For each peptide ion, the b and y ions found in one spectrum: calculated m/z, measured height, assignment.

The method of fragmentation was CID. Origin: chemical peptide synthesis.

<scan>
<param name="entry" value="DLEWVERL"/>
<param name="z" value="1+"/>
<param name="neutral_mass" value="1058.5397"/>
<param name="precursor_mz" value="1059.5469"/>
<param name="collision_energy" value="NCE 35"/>
<masses>358.161 417.246 516.314 544.240 643.309 702.393 772.351 831.436 928.452 944.520</masses>
<heights>1.8 0.7 1.9 4.4 3.7 42.7 2.1 14.1 18.5 100.0</heights>
<label>"b3+" "y3+" "y4+" "b4+" "b5+" "y5+" "b6+" "y6+" "b7+" "y7+"</label>
</scan>

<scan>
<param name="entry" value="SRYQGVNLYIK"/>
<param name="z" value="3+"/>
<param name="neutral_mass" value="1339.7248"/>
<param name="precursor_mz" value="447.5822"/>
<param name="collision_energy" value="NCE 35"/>
<masses>147.113 204.106 212.134 244.140 260.197 268.135 268.676 296.646 325.697 346.180 375.231 403.201 403.742 407.204 423.260 459.743 467.771 535.262 536.344 541.275 549.303 592.284 597.817 627.354 650.387 691.352 749.456 805.395 806.477 918.479 1081.542</masses>
<heights>6.0 0.7 1.2 3.9 4.7 6.7 4.6 6.5 18.8 56.2 6.0 18.6 18.6 2.9 28.0 9.3 1.5 8.6 17.1 9.8 9.9 15.8 12.5 2.4 100.0 9.9 4.2 1.8 6.8 0.3 0.1</heights>
<label>"y1+" "b3++" "y3++" "b2+" "y2+" "b4++" "y4++" "b5++" "y5++" "b6++" "y6++" "b7++" "y7++" "b3+" "y3+" "b8++" "y8++" "b4+" "y4+" "b9++" "y9++" "b5+" "b10++" "y10++" "y5+" "b6+" "y6+" "b7+" "y7+" "b8+" "b9+"</label>
</scan>

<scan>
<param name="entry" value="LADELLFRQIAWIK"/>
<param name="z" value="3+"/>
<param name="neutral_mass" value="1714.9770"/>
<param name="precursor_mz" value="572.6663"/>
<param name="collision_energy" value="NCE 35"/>
<masses>185.128 223.642 315.702 542.282 543.801 587.858 600.343 630.397 644.400 655.366 728.901 758.456 766.435 785.443 801.954 802.435 914.557 958.536 1061.625 1086.594 1174.709 1199.678 1270.715 1416.836 1456.795</masses>
<heights>13.0 0.1 0.1 6.1 6.1 13.0 1.7 6.7 8.8 5.5 1.8 25.9 3.8 1.1 62.0 100.0 0.1 1.3 0.1 2.4 0.1 0.1 0.4 0.1 0.2</heights>
<label>"b2+" "y3++" "y5++" "b5+" "b9++" "y9++" "b10++" "y5+" "y10++" "b6+" "b12++" "y6+" "y12++" "b13++" "y13++" "b7+" "y7+" "b8+" "y8+" "b9+" "y9+" "b10+" "b11+" "y11+" "b12+"</label>
</scan>

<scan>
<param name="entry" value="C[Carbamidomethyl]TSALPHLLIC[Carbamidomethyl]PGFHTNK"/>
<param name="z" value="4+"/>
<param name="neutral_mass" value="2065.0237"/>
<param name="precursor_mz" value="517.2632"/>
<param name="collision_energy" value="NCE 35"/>
<masses>147.113 216.115 235.122 250.135 261.156 262.086 349.118 352.180 358.511 362.203 384.179 396.206 400.706 420.155 433.901 440.721 479.587 480.721 497.263 499.262 511.938 533.239 537.263 549.633 553.805 568.950 573.312 593.805 602.322 602.632 630.292 633.820 636.005 640.647 646.331 650.348 703.352 710.857 718.877 767.350 767.403 784.392 800.405 859.464 880.435 960.436 960.466 993.519 1073.520 1106.603</masses>
<heights>0.3 2.7 5.4 1.3 2.6 9.2 2.0 2.8 1.8 3.4 10.3 1.0 7.5 2.5 5.1 9.5 4.4 10.2 2.9 49.2 19.6 5.0 5.7 14.6 6.1 2.1 15.4 18.3 100.0 100.0 5.6 4.9 11.8 40.3 8.5 24.3 3.3 5.7 3.1 18.5 18.5 2.3 15.1 2.0 0.1 2.1 2.1 0.3 0.5 0.6</heights>
<label>"y1+" "y5+++" "y6+++" "y4++" "y2+" "b2+" "b3+" "y6++" "y9+++" "y3+" "b7++" "y10+++" "y7++" "b4+" "y11+++" "b8++" "y12+++" "y8++" "b9++" "y4+" "y13+++" "b5+" "y9++" "y14+++" "b10++" "b15+++" "y15+++" "y10++" "y16+++" "b16+++" "b6+" "b11++" "y17+++" "b17+++" "y5+" "y11++" "y6+" "b13++" "y12++" "b7+" "y13++" "b14++" "y7+" "y15++" "b8+" "y8+" "b17++" "b9+" "y9+" "b10+"</label>
</scan>

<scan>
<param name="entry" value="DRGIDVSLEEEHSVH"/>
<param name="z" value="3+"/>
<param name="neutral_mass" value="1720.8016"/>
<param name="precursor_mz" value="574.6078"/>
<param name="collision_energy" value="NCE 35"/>
<masses>165.082 240.122 255.145 272.135 279.138 304.643 328.672 329.157 342.177 369.164 372.188 433.686 442.241 479.236 490.228 493.251 533.744 557.268 583.278 608.279 640.791 656.336 690.823 697.333 725.844 734.339 737.321 743.368 783.873 803.895 856.452 866.364 979.448 985.495 1066.480 1114.537 1165.548 1243.580 1380.639 1393.659</masses>
<heights>0.2 6.8 5.4 3.3 2.2 4.2 2.8 3.3 10.9 4.5 8.4 7.2 9.1 19.2 28.4 9.6 23.1 100.0 16.2 15.1 8.7 28.4 30.2 7.5 55.8 29.7 30.3 36.6 28.1 4.2 18.8 23.8 5.4 8.3 2.2 4.1 0.2 4.0 0.1 0.1</heights>
<label>"b3++" "y4++" "y2+" "b2+" "b5++" "y5++" "b6++" "b3+" "y3+" "y6++" "b7++" "y7++" "b4+" "y4+" "y8++" "b9++" "y9++" "b5+" "y10++" "y5+" "y11++" "b6+" "b12++" "y12++" "y13++" "b13++" "y6+" "b7+" "b14++" "y14++" "b8+" "y7+" "y8+" "b9+" "y9+" "b10+" "y10+" "b11+" "b12+" "y12+"</label>
</scan>

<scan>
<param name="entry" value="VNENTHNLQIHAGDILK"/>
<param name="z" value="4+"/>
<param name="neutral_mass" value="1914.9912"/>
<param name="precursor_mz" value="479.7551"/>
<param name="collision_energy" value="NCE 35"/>
<masses>147.113 187.144 214.119 260.197 289.508 308.687 332.194 343.161 348.159 373.281 377.216 405.180 434.218 453.589 457.204 457.897 461.723 487.272 488.308 497.788 515.246 525.286 525.752 545.329 554.330 558.252 582.294 590.636 611.351 616.366 650.823 679.881 686.342 695.311 714.853 730.404 753.425 772.366 787.426 809.354 828.908 866.509 994.568 1050.496 1107.652 1163.580 1221.695</masses>
<heights>3.7 0.9 44.4 1.6 0.1 1.7 0.9 7.0 9.2 32.4 17.4 4.0 21.8 20.4 4.6 9.5 3.8 24.3 9.5 6.5 30.2 100.0 100.0 14.4 16.6 0.4 3.6 1.9 35.6 28.1 1.8 16.6 0.1 0.1 8.5 9.8 10.1 4.0 13.8 0.4 38.8 3.4 0.6 0.3 0.1 0.2 0.3</heights>
<label>"y1+" "y3++" "b2+" "y2+" "y8+++" "y6++" "y9+++" "b3+" "b6++" "y3+" "y7++" "b7++" "b11+++" "y12+++" "b4+" "b12+++" "b8++" "y13+++" "y4+" "y9++" "b14+++" "y14+++" "b9++" "y5+" "y10++" "b5+" "b10++" "b16+++" "y11++" "y6+" "b11++" "y12++" "b12++" "b6+" "b13++" "y13++" "y7+" "b14++" "y14++" "b7+" "b15++" "y8+" "y9+" "b9+" "y10+" "b10+" "y11+"</label>
</scan>

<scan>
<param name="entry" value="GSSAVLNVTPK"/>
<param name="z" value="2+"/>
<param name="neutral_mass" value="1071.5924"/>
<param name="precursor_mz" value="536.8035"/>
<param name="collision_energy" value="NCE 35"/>
<masses>232.093 244.166 303.130 336.208 345.213 402.198 421.261 444.282 464.777 508.293 515.282 558.325 629.325 671.409 728.394 770.477 829.441 841.514 926.494 928.546</masses>
<heights>0.4 41.4 7.8 0.1 100.0 33.3 1.0 10.4 15.6 0.8 26.4 39.9 4.4 74.8 51.3 30.4 55.9 6.2 2.1 3.8</heights>
<label>"b3+" "y2+" "b4+" "y6++" "y3+" "b5+" "y8++" "y4+" "y9++" "y10++" "b6+" "y5+" "b7+" "y6+" "b8+" "y7+" "b9+" "y8+" "b10+" "y9+"</label>
</scan>

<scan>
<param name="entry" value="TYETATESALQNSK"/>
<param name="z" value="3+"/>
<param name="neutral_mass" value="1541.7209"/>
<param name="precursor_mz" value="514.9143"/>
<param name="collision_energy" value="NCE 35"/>
<masses>147.113 234.145 265.118 295.169 348.188 374.203 394.161 438.725 476.246 489.249 495.209 566.246 589.330 639.812 660.367 667.293 747.400 796.336 876.442 883.368 954.405 1067.489</masses>
<heights>0.7 5.3 44.7 11.3 20.8 54.8 17.3 18.6 65.0 23.4 44.2 36.9 100.0 77.1 28.7 18.1 20.0 18.9 1.4 16.8 30.7 2.1</heights>
<label>"y1+" "y2+" "b2+" "y5++" "y3+" "y7++" "b3+" "y8++" "y4+" "y9++" "b4+" "b5+" "y5+" "y12++" "y6+" "b6+" "y7+" "b7+" "y8+" "b8+" "b9+" "b10+"</label>
</scan>

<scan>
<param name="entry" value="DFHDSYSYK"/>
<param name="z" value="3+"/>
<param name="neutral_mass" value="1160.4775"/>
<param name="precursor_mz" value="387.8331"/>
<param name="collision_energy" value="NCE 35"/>
<masses>147.113 199.108 258.098 263.103 280.639 301.614 310.176 324.155 381.669 383.146 397.208 400.162 426.662 450.198 508.193 515.188 560.271 602.221 647.304 762.330 765.284 852.316</masses>
<heights>9.4 26.3 13.1 4.9 16.2 14.4 22.3 9.3 90.9 0.6 100.0 4.1 7.2 35.1 4.4 14.2 14.3 11.9 5.8 0.5 2.7 0.8</heights>
<label>"y1+" "y3++" "b4++" "b2+" "y4++" "b5++" "y2+" "y5++" "y6++" "b6++" "y3+" "b3+" "b7++" "y7++" "b8++" "b4+" "y4+" "b5+" "y5+" "y6+" "b6+" "b7+"</label>
</scan>

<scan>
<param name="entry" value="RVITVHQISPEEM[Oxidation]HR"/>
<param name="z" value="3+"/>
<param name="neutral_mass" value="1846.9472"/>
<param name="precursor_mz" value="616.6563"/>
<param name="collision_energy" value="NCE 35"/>
<masses>175.119 185.134 230.110 256.177 285.192 312.178 353.722 359.153 369.261 407.679 417.751 451.195 459.213 470.309 474.293 507.737 517.809 566.335 569.377 571.767 588.256 630.857 640.296 689.830 695.378 706.436 717.298 740.354 768.896 814.351 834.494 837.425 846.430 901.383 947.578 1014.467 1034.611 1131.663 1142.526 1260.706 1479.701</masses>
<heights>2.1 1.1 2.2 2.9 2.1 3.0 21.9 5.7 2.9 11.6 100.0 10.9 8.7 5.1 36.2 8.1 61.5 3.2 22.1 23.5 21.8 2.1 5.6 5.3 6.1 34.7 6.6 6.4 4.1 41.8 4.7 17.1 5.1 51.3 9.3 18.1 3.9 0.2 1.4 0.5 0.2</heights>
<label>"y1+" "b3++" "y3++" "b2+" "b5++" "y2+" "b6++" "y5++" "b3+" "y6++" "b7++" "y7++" "y3+" "b4+" "b8++" "y8++" "b9++" "b10++" "b5+" "y9++" "y4+" "b11++" "y10++" "y11++" "b12++" "b6+" "y5+" "y12++" "b13++" "y6+" "b7+" "b14++" "y14++" "y7+" "b8+" "y8+" "b9+" "b10+" "y9+" "b11+" "y12+"</label>
</scan>

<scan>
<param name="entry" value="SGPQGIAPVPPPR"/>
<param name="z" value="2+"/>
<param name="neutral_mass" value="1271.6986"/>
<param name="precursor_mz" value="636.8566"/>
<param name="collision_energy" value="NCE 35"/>
<masses>242.114 272.172 331.703 367.221 369.224 370.172 423.763 427.194 452.274 466.277 516.303 540.278 564.830 565.346 593.341 611.315 662.398 708.367 733.436 807.436 846.520 903.541 904.489 1001.541 1031.600 1098.594</masses>
<heights>0.3 1.3 0.1 0.1 4.8 4.4 0.4 2.2 0.1 100.0 0.3 28.1 28.2 28.2 21.6 34.5 72.6 1.2 64.3 84.0 7.7 16.5 9.0 1.3 1.1 0.7</heights>
<label>"b3+" "y2+" "y6++" "y7++" "y3+" "b4+" "y8++" "b5+" "y9++" "y4+" "y10++" "b6+" "y11++" "y5+" "y12++" "b7+" "y6+" "b8+" "y7+" "b9+" "y8+" "y9+" "b10+" "b11+" "y10+" "b12+"</label>
</scan>

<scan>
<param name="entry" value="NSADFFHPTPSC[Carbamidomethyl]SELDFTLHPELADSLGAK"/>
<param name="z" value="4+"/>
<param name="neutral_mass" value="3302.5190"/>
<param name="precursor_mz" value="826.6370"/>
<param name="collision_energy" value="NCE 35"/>
<masses>238.147 273.119 275.171 331.179 379.868 387.721 388.146 388.255 410.175 417.563 451.245 452.243 458.701 475.287 500.268 500.769 509.225 535.215 538.611 557.751 569.299 576.305 590.314 601.267 619.319 625.841 648.330 661.352 676.364 681.283 682.283 724.799 730.684 749.899 763.035 768.672 774.436 789.320 796.718 801.023 807.412 819.342 845.862 863.954 881.732 903.375 903.478 905.411 928.475 943.754 971.991 972.764 972.801 1000.531 1010.459 1017.442 1027.433 1029.466 1052.007 1053.145 1095.523 1137.590 1152.505 1201.527 1243.099 1265.553 1311.629 1351.722 1361.558 1415.127 1448.590 1498.790 1543.695 1577.633 1613.817 1690.717</masses>
<heights>0.2 3.9 0.5 0.4 0.8 1.2 3.7 3.7 1.6 0.3 0.5 0.4 0.7 4.9 11.0 11.0 2.7 5.2 0.9 0.6 16.5 1.5 1.4 2.5 2.0 3.3 2.5 3.5 13.8 4.2 6.2 16.0 8.3 21.7 100.0 2.4 4.3 19.8 11.0 8.2 71.2 3.3 7.0 78.8 3.1 11.1 11.1 1.7 15.2 1.7 40.4 77.4 77.4 25.5 0.1 15.8 4.2 25.3 19.1 5.0 29.5 6.3 1.9 2.7 22.1 1.1 0.2 0.5 1.0 0.8 0.1 0.2 0.5 0.2 0.1 0.1</heights>
<label>"y5++" "b3+" "y3+" "y7++" "y11+++" "y8++" "b4+" "y4+" "b7++" "y12+++" "y13+++" "y9++" "b8++" "y5+" "y14+++" "y10++" "b9++" "b5+" "y15+++" "b10++" "y11++" "y16+++" "y6+" "b11++" "y17+++" "y12++" "y18+++" "y7+" "y13++" "b12++" "b6+" "b13++" "y20+++" "y14++" "y21+++" "b20+++" "y8+" "b14++" "y22+++" "b21+++" "y15++" "b7+" "b15++" "y16++" "b23+++" "b16++" "y9+" "b24+++" "y17++" "b25+++" "y18++" "b26+++" "y26+++" "y10+" "b27+++" "b9+" "b18++" "b28+++" "y19++" "b29+++" "y20++" "y11+" "b20++" "b11+" "y23++" "b22++" "y24++" "y13+" "b12+" "b25++" "b13+" "y14+" "b28++" "b14+" "y15+" "b15+"</label>
</scan>

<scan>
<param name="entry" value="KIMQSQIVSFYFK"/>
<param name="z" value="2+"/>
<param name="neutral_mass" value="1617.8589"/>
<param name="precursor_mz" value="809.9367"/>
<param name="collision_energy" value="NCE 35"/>
<masses>242.186 294.181 373.227 395.710 415.234 452.252 457.245 501.285 508.284 516.282 588.317 604.313 623.827 663.350 689.347 691.345 716.376 736.884 745.889 790.413 829.460 903.497 928.528 1015.560 1031.556 1118.588 1162.629 1246.647 1325.692 1377.687 1472.761 1490.771</masses>
<heights>2.7 20.9 10.8 1.0 1.1 1.7 31.9 5.9 1.3 2.9 9.4 26.3 1.7 3.7 8.1 89.6 9.7 4.2 9.0 69.3 22.8 42.3 54.5 22.9 29.2 81.4 37.3 39.9 48.7 100.0 21.4 33.1</heights>
<label>"b2+" "y2+" "b3+" "y6++" "b7++" "y7++" "y3+" "b4+" "b9++" "y8++" "b5+" "y4+" "y10++" "b11++" "y11++" "y5+" "b6+" "b12++" "y12++" "y6+" "b7+" "y7+" "b8+" "b9+" "y8+" "y9+" "b10+" "y10+" "b11+" "y11+" "b12+" "y12+"</label>
</scan>